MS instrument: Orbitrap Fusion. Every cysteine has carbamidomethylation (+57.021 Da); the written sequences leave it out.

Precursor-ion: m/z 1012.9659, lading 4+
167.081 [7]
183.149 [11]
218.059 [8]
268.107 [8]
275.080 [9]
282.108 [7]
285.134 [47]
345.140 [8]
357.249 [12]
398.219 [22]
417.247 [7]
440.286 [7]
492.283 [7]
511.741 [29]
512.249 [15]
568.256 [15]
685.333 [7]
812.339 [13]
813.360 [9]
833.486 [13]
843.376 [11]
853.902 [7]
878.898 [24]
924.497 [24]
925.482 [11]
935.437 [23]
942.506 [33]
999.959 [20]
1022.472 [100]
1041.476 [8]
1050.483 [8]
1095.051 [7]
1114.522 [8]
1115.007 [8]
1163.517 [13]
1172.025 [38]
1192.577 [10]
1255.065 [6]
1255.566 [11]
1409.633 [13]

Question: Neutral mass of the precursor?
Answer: In daltons, 4047.834, from (m/z − 1.00728) × 4.

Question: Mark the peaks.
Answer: 218.06 (internal GC), 275.08 (internal NC), 285.13 (b2), 345.14 (internal TQD), 357.25 (y3), 398.22 (b3), 440.29 (y4-H3PO4), 511.74 (y8++), 512.25 (y8++ M+1), 812.34 (y6), 813.36 (b6), 843.38 (b13++), 853.90 (y15++), 878.90 (b14++), 924.50 (y8-H3PO4), 935.44 (b15++), 999.96 (b16++), 1022.47 (y8), 1050.48 (b17++), 1114.52 (b18++), 1115.01 (b18++ M+1), 1163.52 (b19-NH3++), 1172.03 (b19++), 1192.58 (y10), 1255.07 (b21-H2O++), 1255.57 (y32+++), 1409.63 (y12)

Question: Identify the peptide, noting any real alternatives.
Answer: FHINWDNNMDRLEAIETQDPSLGCGLPLNCT(ph)PIK [confident, 99%]